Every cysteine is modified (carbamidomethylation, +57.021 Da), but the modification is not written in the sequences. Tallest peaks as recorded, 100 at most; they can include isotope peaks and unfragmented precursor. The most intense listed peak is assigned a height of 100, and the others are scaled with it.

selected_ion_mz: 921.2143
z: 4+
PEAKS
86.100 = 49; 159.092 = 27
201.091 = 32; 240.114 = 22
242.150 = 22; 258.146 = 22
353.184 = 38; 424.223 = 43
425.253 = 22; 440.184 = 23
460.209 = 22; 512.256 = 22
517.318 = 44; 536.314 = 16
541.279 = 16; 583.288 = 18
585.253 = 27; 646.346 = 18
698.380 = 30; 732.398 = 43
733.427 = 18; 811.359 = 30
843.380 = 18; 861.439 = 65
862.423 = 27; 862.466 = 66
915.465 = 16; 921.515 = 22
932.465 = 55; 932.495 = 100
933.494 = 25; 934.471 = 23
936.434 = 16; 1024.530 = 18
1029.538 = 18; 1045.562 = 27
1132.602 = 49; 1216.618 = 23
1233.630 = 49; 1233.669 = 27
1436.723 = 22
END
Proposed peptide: QQIACIGGPPNICLDRLENWITSLAESQLQTR (60%)
Observed mass: 3680.828 Da
Fragment annotation:
159.092 immonium W
353.184 b3-17
424.223 b4-17
517.318 y4
732.398 y6
861.439 y7
915.465 y8-17
932.465 y8
1045.562 y9
1132.602 y10
1216.618 y11-17
1233.630 y11

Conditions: Origin (species): Homo sapiens. Proteolysis was carried out with trypsin. The instrument in this experiment was TripleTOF 5600.